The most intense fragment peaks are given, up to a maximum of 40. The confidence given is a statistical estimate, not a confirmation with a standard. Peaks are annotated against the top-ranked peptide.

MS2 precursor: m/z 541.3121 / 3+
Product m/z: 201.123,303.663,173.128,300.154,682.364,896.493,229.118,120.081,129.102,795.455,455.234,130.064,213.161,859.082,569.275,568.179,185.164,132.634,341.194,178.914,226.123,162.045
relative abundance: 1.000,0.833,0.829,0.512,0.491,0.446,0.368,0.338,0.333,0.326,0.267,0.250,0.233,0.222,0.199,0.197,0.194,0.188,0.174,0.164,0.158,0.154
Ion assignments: 129.102: y1-H2O; 173.128: a2; 185.164: int. IV-CO; 201.123: b2; 213.161: int. IV; 229.118: int. VE; 300.154: int. VEA; 341.194: y2; 455.234: y3; 569.275: y4; 682.364: y5; 795.455: y6; 896.493: y7
Peptide matches: {"ISIVEALTLLNNH(cam)K": 0.70, "ISIVEALTLLNNHK(cam)": 0.05}

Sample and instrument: Species listed for the study: Caenorhabditis elegans and Homo sapiens. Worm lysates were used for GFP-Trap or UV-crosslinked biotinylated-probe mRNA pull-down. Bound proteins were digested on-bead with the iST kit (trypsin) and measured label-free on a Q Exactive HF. The enzyme used for digestion was trypsin. MS instrument: Q Exactive HF | fragmentation: HCD.